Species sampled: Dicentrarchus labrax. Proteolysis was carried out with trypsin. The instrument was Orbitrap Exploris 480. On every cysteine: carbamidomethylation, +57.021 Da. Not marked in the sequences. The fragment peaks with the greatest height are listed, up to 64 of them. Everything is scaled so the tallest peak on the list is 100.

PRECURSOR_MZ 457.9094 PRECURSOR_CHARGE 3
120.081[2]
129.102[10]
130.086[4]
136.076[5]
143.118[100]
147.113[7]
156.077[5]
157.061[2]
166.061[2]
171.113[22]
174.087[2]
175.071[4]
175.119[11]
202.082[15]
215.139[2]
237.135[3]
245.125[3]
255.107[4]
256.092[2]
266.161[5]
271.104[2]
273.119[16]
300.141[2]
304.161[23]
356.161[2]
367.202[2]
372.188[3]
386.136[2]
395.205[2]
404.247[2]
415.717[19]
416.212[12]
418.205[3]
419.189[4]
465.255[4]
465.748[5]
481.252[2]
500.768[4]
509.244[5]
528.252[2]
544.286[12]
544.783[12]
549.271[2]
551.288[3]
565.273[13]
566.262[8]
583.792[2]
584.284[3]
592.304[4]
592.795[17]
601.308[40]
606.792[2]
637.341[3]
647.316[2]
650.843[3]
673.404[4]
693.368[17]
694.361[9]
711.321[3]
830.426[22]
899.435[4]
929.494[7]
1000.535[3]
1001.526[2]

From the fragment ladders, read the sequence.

The precursor is at m/z 457.9094, its charge is 3+, and its neutral mass is 1370.706 Da.

y ions in order from the C-terminus, measured from water plus a proton (19.018):
y1 175.119: +156.101 = R
y2 304.161: +129.042 = E
y3 418.205: +114.044 = N
y4 565.273: +147.068 = F
y5 693.368: +128.095 = K
y6 830.426: +137.058 = H
y7 929.494: +99.068 = V
y8 1000.535: +71.041 = A
Gap from the last y ion to MH+: 371.18 = a stretch that the mass alone does not identify

b ions: N-terminus first, starting mass one proton (1.007):
b2 171.113: +170.106 = a gap, perhaps A + V, or G + L/I
b4 372.188: +201.075 = a gap, perhaps N + S

Result: (170.106 Da)(201.075 Da)AVHKFNER, incomplete where a mass is shown.

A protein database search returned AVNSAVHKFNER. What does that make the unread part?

AV weighs 170.106, for the gap of 170.106.
NS weighs 201.075, for the gap of 201.075.
The whole peptide comes to 1370.705 Da, against 1370.706 measured.

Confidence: 0.99
Peak assignments: 175.119 = y1, 304.161 = y2, 418.205 = y3, 565.273 = y4, 693.368 = y5, 830.426 = y6, 415.717 = y6++, 929.494 = y7, 465.255 = y7++, 1000.535 = y8, 500.768 = y8++, 544.286 = y9++, 601.308 = y10++, 650.843 = y11++, 171.113 = b2, 372.188 = b4, 592.304 = y10-H2O++, 592.795 = y10-NH3++, 143.118 = a2, 174.087 = internal NS-CO, 202.082 = internal NS, 237.135 = internal VH, 255.107 = internal NSA-H2O, 266.161 = internal HK, 273.119 = internal NSA, 395.205 = internal SAVH, 120.081 = immonium F, 544.783 = y9++ isotope